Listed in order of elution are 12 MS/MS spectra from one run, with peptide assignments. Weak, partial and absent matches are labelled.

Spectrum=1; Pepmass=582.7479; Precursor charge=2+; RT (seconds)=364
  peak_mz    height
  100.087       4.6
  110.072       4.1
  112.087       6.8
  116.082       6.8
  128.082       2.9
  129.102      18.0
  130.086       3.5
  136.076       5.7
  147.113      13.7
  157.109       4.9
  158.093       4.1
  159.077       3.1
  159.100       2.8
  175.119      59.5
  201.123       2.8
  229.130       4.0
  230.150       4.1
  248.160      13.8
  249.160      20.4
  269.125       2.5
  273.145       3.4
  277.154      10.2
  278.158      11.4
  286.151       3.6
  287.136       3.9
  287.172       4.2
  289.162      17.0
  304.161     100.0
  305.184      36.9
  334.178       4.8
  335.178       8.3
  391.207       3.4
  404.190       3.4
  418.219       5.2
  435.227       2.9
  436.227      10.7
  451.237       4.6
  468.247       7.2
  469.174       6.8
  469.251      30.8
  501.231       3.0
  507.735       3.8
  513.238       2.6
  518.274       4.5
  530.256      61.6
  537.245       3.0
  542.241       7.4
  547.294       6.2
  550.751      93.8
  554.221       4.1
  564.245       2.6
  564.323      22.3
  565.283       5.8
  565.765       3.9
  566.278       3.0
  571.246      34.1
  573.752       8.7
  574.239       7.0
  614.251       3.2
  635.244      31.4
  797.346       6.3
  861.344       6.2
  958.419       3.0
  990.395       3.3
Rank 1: RSM(ox)EDPEER (prob. 75%)
Identified fragments: 112.087 [immonium R-17] | 157.109 [y1-18] | 158.093 [y1-17] | 175.119 [y1] | 286.151 [y2-18] | 287.136 [y2-17] | 304.161 [y2] | 530.256 [y4] | 550.751 [prec-64(2+)] | 571.246 [b5-64] | 574.239 [prec-17(2+)] | 635.244 [b5] | 797.346 [b7-64] | 861.344 [b7]

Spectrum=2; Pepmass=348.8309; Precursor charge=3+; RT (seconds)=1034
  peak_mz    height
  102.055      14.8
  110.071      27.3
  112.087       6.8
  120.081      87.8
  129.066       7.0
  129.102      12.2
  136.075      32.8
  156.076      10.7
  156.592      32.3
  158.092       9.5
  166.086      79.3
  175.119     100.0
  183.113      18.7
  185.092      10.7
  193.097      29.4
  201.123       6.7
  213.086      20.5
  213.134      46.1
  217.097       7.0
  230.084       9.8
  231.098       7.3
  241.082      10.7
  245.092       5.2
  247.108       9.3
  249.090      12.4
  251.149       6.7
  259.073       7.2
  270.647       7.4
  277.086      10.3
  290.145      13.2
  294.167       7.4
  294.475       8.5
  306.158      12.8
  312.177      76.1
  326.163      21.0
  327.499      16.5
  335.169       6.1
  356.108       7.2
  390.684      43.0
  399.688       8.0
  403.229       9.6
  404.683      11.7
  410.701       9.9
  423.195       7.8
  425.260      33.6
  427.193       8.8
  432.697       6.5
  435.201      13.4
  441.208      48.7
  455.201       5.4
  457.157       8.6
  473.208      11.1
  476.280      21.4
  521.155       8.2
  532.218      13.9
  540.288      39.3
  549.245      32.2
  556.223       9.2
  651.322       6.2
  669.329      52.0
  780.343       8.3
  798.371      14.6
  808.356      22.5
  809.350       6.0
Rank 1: VM(ox)EEDLHR (prob. 99%)
Mods: oxidation on M2 | Mass error: +0.3 ppm | Bond coverage: 7 of 7
Identified fragments: 102.055 [immonium E] | 110.071 [immonium H] | 112.087 [immonium R-17] | 156.592 [y2(2+)] | 158.092 [y1-17] | 175.119 [y1] | 183.113 [b2-64] | 213.134 [y3(2+)] | 247.108 [b2] | 249.090 [internal M(ox)E-28] | 251.149 [internal LH] | 259.073 [internal M(ox)E-18] | 270.647 [y4(2+)] | 277.086 [internal M(ox)E] | 294.167 [y2-18] | 312.177 [y2] | 326.163 [y5-18(2+)] | 327.499 [prec-64(3+)] | 335.169 [y5(2+)] | 390.684 [y6-18(2+)] | 399.688 [y6(2+)] | 425.260 [y3] | 441.208 [y7-64(2+)] | 473.208 [y7(2+)] | 521.155 [internal M(ox)EED] | 540.288 [y4] | 556.223 [b5-64] | 651.322 [y5-18] | 669.329 [y5] | 798.371 [y6]

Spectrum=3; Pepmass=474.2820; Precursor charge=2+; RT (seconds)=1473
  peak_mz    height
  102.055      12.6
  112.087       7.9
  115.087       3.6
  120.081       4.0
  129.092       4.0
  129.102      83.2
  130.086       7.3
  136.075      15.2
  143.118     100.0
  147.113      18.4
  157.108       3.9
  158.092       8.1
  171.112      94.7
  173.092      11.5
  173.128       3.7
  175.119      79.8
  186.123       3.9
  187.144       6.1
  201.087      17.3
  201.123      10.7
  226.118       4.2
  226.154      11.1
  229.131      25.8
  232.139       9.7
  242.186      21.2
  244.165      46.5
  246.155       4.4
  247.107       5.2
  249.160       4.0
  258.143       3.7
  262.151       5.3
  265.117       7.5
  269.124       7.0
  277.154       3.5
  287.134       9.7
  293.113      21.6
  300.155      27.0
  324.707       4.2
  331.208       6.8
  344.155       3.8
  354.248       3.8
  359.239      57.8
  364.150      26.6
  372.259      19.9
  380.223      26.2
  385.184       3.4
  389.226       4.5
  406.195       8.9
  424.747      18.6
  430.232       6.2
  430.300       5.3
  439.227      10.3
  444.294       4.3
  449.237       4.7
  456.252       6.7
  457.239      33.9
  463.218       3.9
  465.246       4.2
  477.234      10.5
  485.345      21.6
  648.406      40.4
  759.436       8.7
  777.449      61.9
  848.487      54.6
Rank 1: VAEYLKPK (prob. 99%)
Mods: none | Mass error: +0.7 ppm | Bond coverage: 7 of 7
Identified fragments: 102.055 [immonium E] | 129.102 [y1-18] | 130.086 [y1-17] | 136.075 [immonium Y] | 143.118 [a2] | 147.113 [y1] | 171.112 [b2] | 173.092 [internal AE-28] | 201.087 [internal AE] | 226.154 [y2-18] | 242.186 [internal LK] | 244.165 [y2] | 249.160 [internal YL-28] | 265.117 [internal EY-28] | 277.154 [internal YL] | 293.113 [internal EY] | 300.155 [b3] | 324.707 [y5(2+)] | 354.248 [y3-18] | 364.150 [internal AEY] | 372.259 [y3] | 380.223 [y6-18(2+)] | 389.226 [y6(2+)] | 406.195 [internal EYL] | 424.747 [y7(2+)] | 463.218 [b4] | 477.234 [internal AEYL] | 485.345 [y4] | 648.406 [y5] | 759.436 [y6-18] | 777.449 [y6] | 848.487 [y7]

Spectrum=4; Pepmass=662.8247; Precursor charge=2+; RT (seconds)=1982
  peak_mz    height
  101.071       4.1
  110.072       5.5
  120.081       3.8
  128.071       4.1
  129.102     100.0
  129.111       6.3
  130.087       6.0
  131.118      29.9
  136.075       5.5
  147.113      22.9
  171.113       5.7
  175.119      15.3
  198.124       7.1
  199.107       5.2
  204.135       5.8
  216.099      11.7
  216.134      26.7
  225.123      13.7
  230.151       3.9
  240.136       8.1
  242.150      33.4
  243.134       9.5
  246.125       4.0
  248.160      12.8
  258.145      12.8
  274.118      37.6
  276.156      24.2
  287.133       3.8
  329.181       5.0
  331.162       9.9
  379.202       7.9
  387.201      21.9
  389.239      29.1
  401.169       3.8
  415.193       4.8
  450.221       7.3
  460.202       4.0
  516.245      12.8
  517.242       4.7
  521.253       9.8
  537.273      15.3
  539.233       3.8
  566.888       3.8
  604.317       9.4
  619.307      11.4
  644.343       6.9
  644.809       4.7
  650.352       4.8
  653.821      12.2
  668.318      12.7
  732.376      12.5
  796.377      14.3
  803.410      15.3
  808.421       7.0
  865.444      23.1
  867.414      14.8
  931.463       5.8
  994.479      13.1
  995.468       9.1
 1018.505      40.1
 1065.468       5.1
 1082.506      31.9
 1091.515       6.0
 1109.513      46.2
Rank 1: SKDEGSALSAMTK (prob. 99%)
Mods: none | Mass error: +0.6 ppm | Bond coverage: 10 of 12
Identified fragments: 129.102 [y1-18] | 130.087 [y1-17] | 147.113 [y1] | 198.124 [b2-18] | 199.107 [b2-17] | 216.099 [internal GSA] | 216.134 [b2] | 230.151 [y2-18] | 248.160 [y2] | 329.181 [internal GSAL] | 331.162 [b3] | 379.202 [y3] | 460.202 [b4] | 537.273 [y5] | 619.307 [y12(2+)] | 650.352 [y6] | 653.821 [prec-18(2+)] | 808.421 [y8] | 865.444 [y9] | 994.479 [y10] | 1091.515 [y11-18] | 1109.513 [y11]

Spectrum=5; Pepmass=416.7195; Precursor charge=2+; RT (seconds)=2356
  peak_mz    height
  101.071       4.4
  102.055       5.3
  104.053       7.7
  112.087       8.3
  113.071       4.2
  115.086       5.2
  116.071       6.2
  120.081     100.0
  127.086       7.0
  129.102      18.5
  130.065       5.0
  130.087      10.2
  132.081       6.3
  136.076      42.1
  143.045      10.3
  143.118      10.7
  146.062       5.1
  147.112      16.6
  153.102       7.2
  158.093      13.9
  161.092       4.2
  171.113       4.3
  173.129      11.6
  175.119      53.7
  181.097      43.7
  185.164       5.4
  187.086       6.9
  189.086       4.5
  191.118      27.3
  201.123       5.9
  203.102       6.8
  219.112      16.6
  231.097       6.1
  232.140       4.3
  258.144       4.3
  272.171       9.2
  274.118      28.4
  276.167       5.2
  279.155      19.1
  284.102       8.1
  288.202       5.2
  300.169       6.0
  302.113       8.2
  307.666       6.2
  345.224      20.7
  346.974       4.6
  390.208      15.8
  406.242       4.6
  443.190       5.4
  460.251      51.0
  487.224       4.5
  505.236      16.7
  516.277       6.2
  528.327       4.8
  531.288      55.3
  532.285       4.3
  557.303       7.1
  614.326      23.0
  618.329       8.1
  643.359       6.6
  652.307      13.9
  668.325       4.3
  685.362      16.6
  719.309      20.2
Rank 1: FAGPDGLR (prob. 99%)
Mods: none | Mass error: +0.7 ppm | Bond coverage: 7 of 7
Identified fragments: 112.087 [immonium R-17] | 120.081 [immonium F] | 143.118 [internal GL-28] | 158.093 [y1-17] | 171.113 [internal GL] | 175.119 [y1] | 191.118 [a2] | 219.112 [b2] | 279.155 [y5(2+)] | 288.202 [y2] | 307.666 [y6(2+)] | 345.224 [y3] | 460.251 [y4] | 557.303 [y5] | 614.326 [y6] | 685.362 [y7]

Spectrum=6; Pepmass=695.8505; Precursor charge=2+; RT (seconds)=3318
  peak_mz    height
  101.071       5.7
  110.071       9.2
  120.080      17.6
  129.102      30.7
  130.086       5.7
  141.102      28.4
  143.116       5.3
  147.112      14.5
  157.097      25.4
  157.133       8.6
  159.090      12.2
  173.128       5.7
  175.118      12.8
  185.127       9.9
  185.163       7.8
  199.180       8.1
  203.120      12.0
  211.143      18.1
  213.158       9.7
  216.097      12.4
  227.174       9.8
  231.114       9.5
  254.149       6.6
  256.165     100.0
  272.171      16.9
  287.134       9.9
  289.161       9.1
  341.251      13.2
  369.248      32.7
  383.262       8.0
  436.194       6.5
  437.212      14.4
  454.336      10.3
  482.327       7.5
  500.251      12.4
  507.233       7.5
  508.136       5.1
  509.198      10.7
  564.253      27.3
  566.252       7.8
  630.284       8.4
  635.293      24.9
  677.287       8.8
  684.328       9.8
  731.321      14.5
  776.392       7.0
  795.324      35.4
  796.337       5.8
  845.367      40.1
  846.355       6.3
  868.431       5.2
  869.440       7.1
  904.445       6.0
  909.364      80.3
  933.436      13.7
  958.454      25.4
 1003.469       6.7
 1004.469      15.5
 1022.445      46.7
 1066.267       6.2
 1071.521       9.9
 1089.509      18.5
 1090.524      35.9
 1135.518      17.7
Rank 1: GVVLLNC(cam)AGAM(ox)NR (prob. 99%)
Mods: carbamidomethylation on C7 and oxidation on M11 | Mass error: +0.5 ppm | Bond coverage: 11 of 12
Identified fragments: 129.102 [a2] | 157.097 [b2] | 175.118 [y1] | 185.163 [internal VL-28] | 199.180 [internal LL-28] | 213.158 [internal VL] | 227.174 [internal LL] | 256.165 [b3] | 289.161 [y2] | 341.251 [a4] | 369.248 [b4] | 436.194 [y3] | 454.336 [a5] | 482.327 [b5] | 507.233 [y4] | 564.253 [y5] | 635.293 [y6] | 731.321 [y7-64] | 795.324 [y7] | 845.367 [y8-64] | 909.364 [y8] | 958.454 [y9-64] | 1022.445 [y9] | 1135.518 [y10]

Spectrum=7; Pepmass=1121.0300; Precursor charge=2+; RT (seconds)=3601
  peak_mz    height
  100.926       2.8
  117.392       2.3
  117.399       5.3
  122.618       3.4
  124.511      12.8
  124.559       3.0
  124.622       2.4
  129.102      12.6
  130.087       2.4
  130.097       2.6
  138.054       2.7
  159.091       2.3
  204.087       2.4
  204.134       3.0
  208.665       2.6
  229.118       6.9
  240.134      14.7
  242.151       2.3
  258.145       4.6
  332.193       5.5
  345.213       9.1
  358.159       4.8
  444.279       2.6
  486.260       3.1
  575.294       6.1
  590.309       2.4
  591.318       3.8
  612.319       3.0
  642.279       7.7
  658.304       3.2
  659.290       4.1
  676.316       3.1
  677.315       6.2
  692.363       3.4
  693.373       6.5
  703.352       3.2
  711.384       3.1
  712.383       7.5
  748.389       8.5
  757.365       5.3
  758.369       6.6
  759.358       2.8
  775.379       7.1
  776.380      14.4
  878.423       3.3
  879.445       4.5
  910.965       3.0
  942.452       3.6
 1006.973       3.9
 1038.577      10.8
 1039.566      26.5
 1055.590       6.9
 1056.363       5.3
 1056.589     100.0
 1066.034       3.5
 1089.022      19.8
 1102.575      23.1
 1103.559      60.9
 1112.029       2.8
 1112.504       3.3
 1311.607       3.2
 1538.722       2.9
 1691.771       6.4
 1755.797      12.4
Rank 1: VEEKPAM(ox)ETSSSFVQGWQGK (prob. 90%)
Mods: oxidation on M7 | Mass error: +1.6 ppm | Bond coverage: 7 of 19
Identified fragments: 129.102 [y1-18] | 130.087 [y1-17] | 159.091 [immonium W] | 204.134 [y2] | 229.118 [b2] | 332.193 [y3] | 358.159 [b3] | 486.260 [b4] | 575.294 [y5] | 703.352 [y6] | 942.452 [y17(2+)] | 1006.973 [y18(2+)] | 1089.022 [prec-64(2+)] | 1112.029 [prec-18(2+)] | 1755.797 [y16]

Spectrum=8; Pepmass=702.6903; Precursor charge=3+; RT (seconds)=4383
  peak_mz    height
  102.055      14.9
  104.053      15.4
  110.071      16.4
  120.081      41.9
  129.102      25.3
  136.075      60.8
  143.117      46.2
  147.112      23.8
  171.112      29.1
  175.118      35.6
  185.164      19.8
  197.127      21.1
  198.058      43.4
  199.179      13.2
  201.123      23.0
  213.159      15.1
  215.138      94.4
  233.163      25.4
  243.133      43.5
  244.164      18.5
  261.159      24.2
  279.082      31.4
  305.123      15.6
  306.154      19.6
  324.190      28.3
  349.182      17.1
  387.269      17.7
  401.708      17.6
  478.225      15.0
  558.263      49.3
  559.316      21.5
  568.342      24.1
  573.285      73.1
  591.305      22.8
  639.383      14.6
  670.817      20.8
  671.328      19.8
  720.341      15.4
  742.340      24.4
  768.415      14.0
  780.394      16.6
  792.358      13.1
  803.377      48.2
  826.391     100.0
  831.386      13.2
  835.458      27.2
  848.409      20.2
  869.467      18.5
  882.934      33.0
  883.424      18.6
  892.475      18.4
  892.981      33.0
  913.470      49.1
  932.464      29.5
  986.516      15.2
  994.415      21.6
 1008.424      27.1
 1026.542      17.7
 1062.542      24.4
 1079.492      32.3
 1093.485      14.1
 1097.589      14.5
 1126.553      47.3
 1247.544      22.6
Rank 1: EIVLPAHVEESVTEPEAEK (prob. 90%)
Mods: none | Mass error: -1.8 ppm | Bond coverage: 8 of 18
Identified fragments: 102.055 [a1] | 110.071 [immonium H] | 129.102 [y1-18] | 147.112 [y1] | 215.138 [a2] | 243.133 [b2] | 306.154 [internal PAH] | 324.190 [b3-18] | 573.285 [y5] | 742.340 [y13(2+)] | 803.377 [y7] | 826.391 [y15(2+)] | 882.934 [y16(2+)] | 932.464 [y17(2+)] | 1247.544 [y11]
Likely also present: M(ox)MSGM(ox)YLGDLVR [z=2] - 175.118 [y1] | 279.082 [b2] | 387.269 [y3] | 559.316 [y5] | 835.458 [y7] | 1126.553 [y10]

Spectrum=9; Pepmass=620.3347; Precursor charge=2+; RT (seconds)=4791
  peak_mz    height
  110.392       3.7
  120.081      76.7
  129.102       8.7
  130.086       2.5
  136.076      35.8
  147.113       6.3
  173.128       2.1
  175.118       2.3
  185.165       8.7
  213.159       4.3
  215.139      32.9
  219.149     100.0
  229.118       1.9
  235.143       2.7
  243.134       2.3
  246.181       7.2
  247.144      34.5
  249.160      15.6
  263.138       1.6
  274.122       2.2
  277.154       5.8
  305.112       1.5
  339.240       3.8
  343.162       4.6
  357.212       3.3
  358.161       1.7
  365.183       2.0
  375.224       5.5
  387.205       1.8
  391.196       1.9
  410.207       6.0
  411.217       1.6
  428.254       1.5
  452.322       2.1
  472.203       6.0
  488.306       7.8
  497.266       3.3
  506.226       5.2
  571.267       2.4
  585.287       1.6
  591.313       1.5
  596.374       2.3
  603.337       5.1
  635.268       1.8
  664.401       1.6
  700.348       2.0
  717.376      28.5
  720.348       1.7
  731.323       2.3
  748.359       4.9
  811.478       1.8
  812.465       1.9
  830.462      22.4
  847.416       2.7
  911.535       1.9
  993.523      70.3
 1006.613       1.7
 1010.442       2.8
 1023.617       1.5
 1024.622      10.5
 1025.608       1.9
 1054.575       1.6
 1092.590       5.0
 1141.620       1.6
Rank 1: FVYLNDLEVK (prob. 99%)
Mods: none | Mass error: +0.1 ppm | Bond coverage: 9 of 9
Identified fragments: 120.081 [immonium F] | 129.102 [y1-18] | 130.086 [y1-17] | 136.076 [immonium Y] | 147.113 [y1] | 215.139 [internal LE-28] | 219.149 [a2] | 229.118 [internal DL] | 235.143 [internal VY-28] | 243.134 [internal LE] | 246.181 [y2] | 247.144 [b2] | 249.160 [internal YL-28] | 263.138 [internal VY] | 277.154 [internal YL] | 343.162 [internal LND] | 357.212 [y3-18] | 358.161 [internal DLE] | 375.224 [y3] | 391.196 [internal YLN] | 410.207 [b3] | 472.203 [internal NDLE] | 488.306 [y4] | 497.266 [y8(2+)] | 506.226 [internal YLND] | 603.337 [y5] | 700.348 [y6-17] | 717.376 [y6] | 830.462 [y7] | 993.523 [y8] | 1092.590 [y9]

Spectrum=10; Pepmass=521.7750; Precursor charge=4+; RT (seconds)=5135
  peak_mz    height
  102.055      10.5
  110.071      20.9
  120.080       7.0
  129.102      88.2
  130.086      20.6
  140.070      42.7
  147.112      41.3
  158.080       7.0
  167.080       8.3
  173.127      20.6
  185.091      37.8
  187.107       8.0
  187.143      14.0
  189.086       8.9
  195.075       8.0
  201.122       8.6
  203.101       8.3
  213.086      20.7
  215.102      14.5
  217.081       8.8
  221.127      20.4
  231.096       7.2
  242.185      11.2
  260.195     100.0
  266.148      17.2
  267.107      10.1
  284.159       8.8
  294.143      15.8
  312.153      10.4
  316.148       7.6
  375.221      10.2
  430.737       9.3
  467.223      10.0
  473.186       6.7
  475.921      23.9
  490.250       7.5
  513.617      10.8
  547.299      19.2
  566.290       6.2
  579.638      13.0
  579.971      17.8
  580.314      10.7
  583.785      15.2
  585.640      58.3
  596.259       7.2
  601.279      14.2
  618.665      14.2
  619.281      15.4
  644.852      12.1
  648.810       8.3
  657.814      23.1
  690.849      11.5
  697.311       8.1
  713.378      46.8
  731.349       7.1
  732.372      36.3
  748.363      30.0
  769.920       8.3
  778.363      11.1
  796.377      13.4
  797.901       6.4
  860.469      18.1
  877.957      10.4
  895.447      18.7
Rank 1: ETVDTIHETVVKLEDDLK (prob. 99%)
Mods: none | Mass error: +1.2 ppm | Bond coverage: 12 of 17
Identified fragments: 102.055 [a1] | 110.071 [immonium H] | 129.102 [y1-18] | 130.086 [y1-17] | 147.112 [y1] | 173.127 [internal TV-28] | 187.107 [internal VD-28] | 189.086 [internal DT-28] | 201.122 [internal TV] | 203.101 [a2] | 213.086 [b2-18] | 215.102 [internal VD] | 217.081 [internal DT] | 231.096 [b2] | 242.185 [y2-18] | 260.195 [y2] | 267.107 [internal HE] | 312.153 [b3-18] | 316.148 [internal TVD] | 375.221 [y3] | 430.737 [y7(2+)] | 467.223 [internal DTIH] | 473.186 [internal LEDD] | 475.921 [y12(3+)] | 490.250 [y4] | 513.617 [y13(3+)] | 547.299 [y14(3+)] | 585.640 [y15(3+)] | 601.279 [y5-18] | 618.665 [y16(3+)] | 644.852 [y11(2+)] | 713.378 [y12(2+)] | 732.372 [y6] | 769.920 [y13(2+)] | 778.363 [b7-18] | 796.377 [b7] | 860.469 [y7] | 877.957 [y15(2+)]

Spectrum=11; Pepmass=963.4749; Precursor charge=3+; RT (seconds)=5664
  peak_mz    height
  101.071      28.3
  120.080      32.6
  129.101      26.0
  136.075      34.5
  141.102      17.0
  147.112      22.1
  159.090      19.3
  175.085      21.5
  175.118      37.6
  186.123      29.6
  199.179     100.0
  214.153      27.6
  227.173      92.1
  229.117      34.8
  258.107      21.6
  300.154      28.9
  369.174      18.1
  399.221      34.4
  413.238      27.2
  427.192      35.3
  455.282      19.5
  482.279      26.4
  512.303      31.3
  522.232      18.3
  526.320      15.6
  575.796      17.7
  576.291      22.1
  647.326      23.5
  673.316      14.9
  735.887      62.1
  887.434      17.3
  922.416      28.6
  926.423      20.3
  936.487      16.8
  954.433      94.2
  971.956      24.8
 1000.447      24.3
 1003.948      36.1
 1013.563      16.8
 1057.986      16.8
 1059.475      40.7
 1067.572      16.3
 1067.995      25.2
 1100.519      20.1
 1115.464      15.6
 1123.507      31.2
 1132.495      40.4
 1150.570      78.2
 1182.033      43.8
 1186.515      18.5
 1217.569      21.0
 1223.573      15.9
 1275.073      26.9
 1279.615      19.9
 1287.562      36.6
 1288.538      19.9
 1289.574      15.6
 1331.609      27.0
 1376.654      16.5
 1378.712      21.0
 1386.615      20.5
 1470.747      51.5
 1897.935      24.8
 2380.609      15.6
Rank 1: IILDAVEQVGGM(ox)FLVTADHGNAEDMVK (prob. 90%)
Mods: oxidation on M12 | Mass error: -2.3 ppm | Bond coverage: 14 of 26
Identified fragments: 101.071 [immonium Q] | 120.080 [immonium F] | 129.101 [y1-18] | 147.112 [y1] | 199.179 [a2] | 227.173 [b2] | 300.154 [internal LDA] | 399.221 [internal LDAV] | 413.238 [internal ILDA] | 455.282 [b4] | 526.320 [b5] | 954.433 [y18(2+)] | 1000.447 [y9] | 1003.948 [y19(2+)] | 1059.475 [y20-17(2+)] | 1067.995 [y20(2+)] | 1100.519 [y21-64(2+)] | 1115.464 [y10] | 1123.507 [y21-18(2+)] | 1132.495 [y21(2+)] | 1182.033 [y22(2+)] | 1186.515 [y11] | 1217.569 [y23(2+)] | 1275.073 [y24(2+)] | 1287.562 [y12] | 1331.609 [y25(2+)] | 1386.615 [y13]

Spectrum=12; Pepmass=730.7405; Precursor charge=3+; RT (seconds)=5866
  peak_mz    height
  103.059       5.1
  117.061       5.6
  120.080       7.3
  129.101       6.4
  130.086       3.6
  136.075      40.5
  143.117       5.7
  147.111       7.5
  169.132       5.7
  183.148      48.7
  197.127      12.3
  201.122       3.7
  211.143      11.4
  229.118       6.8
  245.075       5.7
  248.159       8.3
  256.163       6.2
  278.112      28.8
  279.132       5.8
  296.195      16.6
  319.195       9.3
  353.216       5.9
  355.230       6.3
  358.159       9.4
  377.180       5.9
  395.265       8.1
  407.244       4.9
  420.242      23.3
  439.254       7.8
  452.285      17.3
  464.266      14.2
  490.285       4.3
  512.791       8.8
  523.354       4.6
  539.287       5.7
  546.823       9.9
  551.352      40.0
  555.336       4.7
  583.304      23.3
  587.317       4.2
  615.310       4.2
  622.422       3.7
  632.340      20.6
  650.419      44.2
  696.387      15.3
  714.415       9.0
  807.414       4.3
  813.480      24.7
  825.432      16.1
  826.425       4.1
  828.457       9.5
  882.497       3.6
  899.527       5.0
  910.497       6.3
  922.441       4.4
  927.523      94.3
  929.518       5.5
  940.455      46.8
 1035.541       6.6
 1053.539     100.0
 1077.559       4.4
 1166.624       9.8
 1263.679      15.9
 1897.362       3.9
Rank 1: VPVVGVVYNPILDELYTATK (prob. 98%)
Mods: none | Mass error: +0.6 ppm | Bond coverage: 18 of 19
Identified fragments: 129.101 [y1-18] | 130.086 [y1-17] | 136.075 [immonium Y] | 147.111 [y1] | 169.132 [a2] | 183.148 [internal PI-28] | 197.127 [b2] | 201.122 [internal LD-28] | 211.143 [internal PI] | 229.118 [internal LD] | 245.075 [internal DE] | 248.159 [y2] | 256.163 [internal VVG] | 278.112 [internal YN] | 296.195 [b3] | 319.195 [y3] | 353.216 [internal PVVG] | 355.230 [internal VVGV] | 358.159 [internal LDE] | 377.180 [internal VYN] | 395.265 [b4] | 420.242 [y4] | 439.254 [internal PILD] | 452.285 [b5] | 523.354 [a6] | 551.352 [b6] | 583.304 [y5] | 622.422 [a7] | 632.340 [y11(2+)] | 650.419 [b7] | 696.387 [y6] | 807.414 [y7-18] | 813.480 [b8] | 825.432 [y7] | 899.527 [a9] | 910.497 [b9-17] | 922.441 [y8-18] | 927.523 [b9] | 940.455 [y8] | 1053.539 [y9] | 1166.624 [y10] | 1263.679 [y11]

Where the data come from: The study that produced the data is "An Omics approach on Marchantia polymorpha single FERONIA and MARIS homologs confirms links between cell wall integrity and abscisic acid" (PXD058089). Sample species: Marchantia polymorpha. Sample conditions: run type: fraction series; material: thallus with rhizoids; pooled conditions: Tak-1, Tak-2, Mpfer-1, Mpmri-1; extract: strong cation exchange fractionation; fraction: SCX fraction 7. Peptides were generated by digestion with trypsin. Precursors were fragmented using HCD; instrument: Q Exactive Plus.